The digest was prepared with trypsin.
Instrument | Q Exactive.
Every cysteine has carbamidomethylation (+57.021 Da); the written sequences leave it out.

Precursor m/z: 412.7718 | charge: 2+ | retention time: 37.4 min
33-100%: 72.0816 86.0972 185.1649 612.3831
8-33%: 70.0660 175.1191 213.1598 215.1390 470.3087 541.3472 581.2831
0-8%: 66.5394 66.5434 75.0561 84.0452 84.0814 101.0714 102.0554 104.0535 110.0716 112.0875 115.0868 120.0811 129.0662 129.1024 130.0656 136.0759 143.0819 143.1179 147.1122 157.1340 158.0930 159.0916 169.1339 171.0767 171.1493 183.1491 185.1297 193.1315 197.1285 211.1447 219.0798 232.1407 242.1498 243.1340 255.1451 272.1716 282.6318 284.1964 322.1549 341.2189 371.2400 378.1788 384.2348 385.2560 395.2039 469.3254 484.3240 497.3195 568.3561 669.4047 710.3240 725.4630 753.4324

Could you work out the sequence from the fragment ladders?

For the precursor at m/z 412.7718 in charge state 2+, the neutral mass is 823.529 Da.

The y ions, taken from the C-terminus, build up from water plus a proton (19.018):
y1 175.1191: +156.1013 = R
y2 272.1716: +97.0525 = P
y3 371.2400: +99.0684 = V
y4 470.3087: +99.0687 = V
y5 541.3472: +71.0385 = A
y6 612.3831: +71.0359 = A
y7 725.4630: +113.0799 = L/I
Gap between the last y ion and the whole peptide (MH+): 99.07 = V

Starting from a proton (1.007), the b series reads from the N-terminus:
b2 213.1598: +212.1525 = possibly L/I + V
b3 284.1964: +71.0366 = A

The matched sequence, VLAAVVPR, has a theoretical mass of 823.528 Da. Note that the steps do not separate L from I.

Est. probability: 0.99
Peak identities:
- imm. L/I, 86.0972
- imm. V, 72.0816
- a2, 185.1649
- y6, 612.3831
- b2, 213.1598
- imm. P, 70.0660
- y5, 541.3472
- y1, 175.1191
- y4, 470.3087
- y2-NH3, 255.1451
- y2, 272.1716
- int(AAV), 242.1498
- y3, 371.2400
- b3, 284.1964
- y7, 725.4630
- int(AA-CO), 115.0868
- int(LA-CO), 157.1340
- int(LA), 185.1297
- y1-NH3, 158.0930
- imm. R-NH3, 112.0875
- int(VP), 197.1285
- int(AA), 143.0819
- int(VP-CO), 169.1339
- int(AAVV), 341.2189
Probable second peptide in the scan: RVQLAGQVPLR/3 at m/z 412.92, with b3 384.2348, y3 385.2560, y4 484.3240, b4 497.3195, b5 568.3561, y6 669.4047, b7 753.4324